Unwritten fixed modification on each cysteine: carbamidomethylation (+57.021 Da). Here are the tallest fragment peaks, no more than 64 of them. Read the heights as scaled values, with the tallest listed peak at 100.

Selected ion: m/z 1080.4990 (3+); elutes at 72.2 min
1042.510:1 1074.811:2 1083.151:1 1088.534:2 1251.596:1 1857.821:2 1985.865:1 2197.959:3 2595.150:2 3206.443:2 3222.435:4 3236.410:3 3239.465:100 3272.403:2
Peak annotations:
mz,ion
1088.534,y(10)
1251.596,y(11) +Y
1857.821,y(15)
2197.959,y(18) +PNE
2595.150,y(22)
1042.510,b(9)
1074.811,precursor-17^3+
3239.465,precursor
Likeliest peptide: GCIWKPSNVPNEPWCYYPDTHGYITGK
Certainty: 60%
Competing matches: another sequence or form - 40%

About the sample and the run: enzyme=trypsin. Analysis was carried out on timsTOF Pro.